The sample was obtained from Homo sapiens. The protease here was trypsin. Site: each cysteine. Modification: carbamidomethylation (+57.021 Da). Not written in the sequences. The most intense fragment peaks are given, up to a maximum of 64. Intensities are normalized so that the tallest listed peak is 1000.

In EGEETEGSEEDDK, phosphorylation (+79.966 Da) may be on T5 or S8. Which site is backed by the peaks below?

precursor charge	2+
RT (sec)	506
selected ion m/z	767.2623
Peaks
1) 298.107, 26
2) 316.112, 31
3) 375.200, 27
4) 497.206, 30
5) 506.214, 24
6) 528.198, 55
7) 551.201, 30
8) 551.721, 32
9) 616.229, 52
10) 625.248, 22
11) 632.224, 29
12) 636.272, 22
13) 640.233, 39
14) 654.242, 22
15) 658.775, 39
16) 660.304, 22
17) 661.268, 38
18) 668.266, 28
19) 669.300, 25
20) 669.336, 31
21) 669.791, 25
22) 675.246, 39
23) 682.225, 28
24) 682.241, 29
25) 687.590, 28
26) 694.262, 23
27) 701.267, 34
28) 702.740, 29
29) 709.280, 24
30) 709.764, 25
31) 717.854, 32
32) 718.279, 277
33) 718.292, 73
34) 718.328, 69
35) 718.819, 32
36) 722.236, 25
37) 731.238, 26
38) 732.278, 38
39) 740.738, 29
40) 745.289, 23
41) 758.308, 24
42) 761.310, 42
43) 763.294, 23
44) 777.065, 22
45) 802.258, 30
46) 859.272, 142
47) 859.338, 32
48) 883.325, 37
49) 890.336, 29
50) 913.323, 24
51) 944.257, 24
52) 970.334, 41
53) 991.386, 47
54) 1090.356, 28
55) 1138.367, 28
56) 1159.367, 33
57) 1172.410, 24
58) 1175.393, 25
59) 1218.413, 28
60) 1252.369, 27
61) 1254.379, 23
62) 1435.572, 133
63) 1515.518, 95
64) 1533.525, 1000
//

The site is S8, and the peptide is written EGEETEGS[Phospho]EEDDK. Localization to S8 is in line with b6 at 675.246, b7 at 732.278 and y7 at 859.272; localization to T5 is not.

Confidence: secure
Interpreted peaks: b3-H2O 298.11 | b3 316.11 | y4 506.21 | b5-H2O 528.20 | y11-H3PO4²⁺ 625.25 | b6 675.25 | y12²⁺ 702.74 | precursor-H3PO4²⁺ 718.28 | b7 732.28 | y7-H3PO4 761.31 | y6 802.26 | y7 859.27 | y8-H3PO4 890.34 | y9-H3PO4 991.39 | y10 1218.41 | b11-H2O 1254.38 | precursor 1533.53